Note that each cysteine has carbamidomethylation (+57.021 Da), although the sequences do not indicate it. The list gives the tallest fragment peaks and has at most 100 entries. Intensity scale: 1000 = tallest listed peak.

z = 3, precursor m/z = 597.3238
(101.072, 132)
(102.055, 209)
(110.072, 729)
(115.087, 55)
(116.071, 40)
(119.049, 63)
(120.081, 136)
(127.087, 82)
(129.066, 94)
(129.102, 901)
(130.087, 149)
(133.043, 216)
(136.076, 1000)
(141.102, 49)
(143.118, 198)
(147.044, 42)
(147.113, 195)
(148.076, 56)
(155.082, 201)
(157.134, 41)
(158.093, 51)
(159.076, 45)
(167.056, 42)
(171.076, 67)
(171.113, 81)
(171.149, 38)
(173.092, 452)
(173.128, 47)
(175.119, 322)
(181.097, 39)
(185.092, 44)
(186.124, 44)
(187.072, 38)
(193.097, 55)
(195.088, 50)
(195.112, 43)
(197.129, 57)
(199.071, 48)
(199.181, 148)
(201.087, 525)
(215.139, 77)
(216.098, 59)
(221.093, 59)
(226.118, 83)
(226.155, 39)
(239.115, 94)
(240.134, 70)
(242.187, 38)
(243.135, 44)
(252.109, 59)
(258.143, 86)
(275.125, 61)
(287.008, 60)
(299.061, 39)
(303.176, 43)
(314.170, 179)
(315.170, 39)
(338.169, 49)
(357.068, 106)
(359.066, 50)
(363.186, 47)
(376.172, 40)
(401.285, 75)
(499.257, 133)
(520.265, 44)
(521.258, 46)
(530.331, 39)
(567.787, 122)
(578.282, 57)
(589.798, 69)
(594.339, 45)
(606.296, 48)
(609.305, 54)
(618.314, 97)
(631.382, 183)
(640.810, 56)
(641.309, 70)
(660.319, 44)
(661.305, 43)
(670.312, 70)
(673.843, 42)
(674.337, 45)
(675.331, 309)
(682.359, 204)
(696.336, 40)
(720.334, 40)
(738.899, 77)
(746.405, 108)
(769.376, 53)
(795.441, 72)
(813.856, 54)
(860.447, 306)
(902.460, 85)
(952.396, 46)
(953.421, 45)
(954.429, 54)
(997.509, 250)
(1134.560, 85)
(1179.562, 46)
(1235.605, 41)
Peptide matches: {"AELIKTHHNDTELIR": "very high, 99%"}
Formula: C77H128N24O25 | Calculated monoisotopic mass: 1788.9482 Da | Error: +0.7 ppm | Share of listed intensity explained: 38% | Protein match: GMP synthase [glutamine-hydrolyzing] (GMPS, P49915) | Position in protein: 385-399 | Species: Homo sapiens | Order taken from the database: A1-E2
Peak annotations: y1 (175.119); y3 (401.285); y4 (530.331); y5 (631.382); y6 (746.405); y7 (860.447); y8 (997.509); y8^2 (499.257); y9 (1134.560); y9^2 (567.787); y10 (1235.605); y10^2 (618.314); y11^2 (682.359); y12^2 (738.899); y13^2 (795.441); b2 (201.087); b3 (314.170); y1-NH3 (158.093); y10-H2O^2 (609.305); y11-NH3^2 (673.843); a2 (173.092); int THH (376.172); immonium E (102.055); immonium H (110.072)

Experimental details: Sample source (organism): Homo sapiens. Protease used: trypsin. Fragmented by HCD.